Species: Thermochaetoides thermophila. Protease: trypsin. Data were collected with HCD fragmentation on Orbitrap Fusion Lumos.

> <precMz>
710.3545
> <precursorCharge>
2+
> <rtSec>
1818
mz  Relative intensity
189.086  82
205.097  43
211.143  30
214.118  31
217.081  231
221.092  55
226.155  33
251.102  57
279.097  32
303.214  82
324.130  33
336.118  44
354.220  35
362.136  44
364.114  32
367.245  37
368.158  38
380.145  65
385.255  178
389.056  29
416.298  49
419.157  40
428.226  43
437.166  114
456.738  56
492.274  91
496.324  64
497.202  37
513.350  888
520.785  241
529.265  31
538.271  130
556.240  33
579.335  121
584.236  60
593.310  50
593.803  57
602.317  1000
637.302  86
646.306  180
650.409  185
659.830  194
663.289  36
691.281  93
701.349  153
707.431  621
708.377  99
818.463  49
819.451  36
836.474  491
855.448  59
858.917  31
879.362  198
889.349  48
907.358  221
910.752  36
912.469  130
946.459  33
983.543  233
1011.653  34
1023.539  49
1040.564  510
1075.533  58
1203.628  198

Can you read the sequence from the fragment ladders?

The precursor at m/z 710.3545 with charge 2+ has a neutral mass of 1418.694 Da.

y ladder, read from the C-terminal end, beginning with water plus a proton (19.018):
y2 303.214: +284.196 = a gap that fits K + R (order open)
y3 416.298: +113.084 = L/I
y4 513.350: +97.052 = P
y5 650.409: +137.059 = H
y6 707.431: +57.022 = G
y7 836.474: +129.043 = E
y8 983.543: +147.069 = F
y9 1040.564: +57.021 = G
y10 1203.628: +163.064 = Y
Last y ion to whole peptide (MH+): 216.07 = a gap that fits D + T, or E + S (order open)

b series, read from the N-terminus, beginning at a proton (1.007):
b2 217.081: +216.074 = a gap that fits D + T, or E + S (order open)
b3 380.145: +163.064 = Y
b4 437.166: +57.021 = G
b5 584.236: +147.070 = F
b ion 907.358: +323.122 = a gap that fits H + W (order open)

Sequence with mass gaps: <gap 216.074>YGFEGHPL<gap 284.196>. Mass does not tell L from I, so L stands for either.

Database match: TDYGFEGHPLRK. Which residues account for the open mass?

Gap 216.074 -> TD (216.075)
Gap 284.196 -> RK (284.196)
Peptide mass: 1418.694 Da (calculated).

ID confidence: 0.99
Explained peaks:
y2	303.214
y3	416.298
y4	513.350
y5	650.409
y6	707.431
y6++	354.220
y7	836.474
y8	983.543
y8++	492.274
y9	1040.564
y9++	520.785
y10	1203.628
y10++	602.317
y11++	659.830
b2	217.081
b3	380.145
b4	437.166
b5	584.236
b8	907.358
b11++	637.302
y4-NH3	496.324
y7-H2O	818.463
y7-NH3	819.451
y9-NH3	1023.539
y10-H2O++	593.310
y10-NH3++	593.803
b3-H2O	362.136
b4-H2O	419.157
b8-H2O	889.349
a2	189.086
a5	556.240
a8	879.362
prec-H2O++	701.349
internal-GF	205.097
internal-PL	211.143
internal-YG	221.092
internal-DY-CO	251.102
internal-DY	279.097
internal-EGH	324.130
internal-DYG	336.118
internal-PLR	367.245
internal-YGF	368.158
internal-YGFE	497.202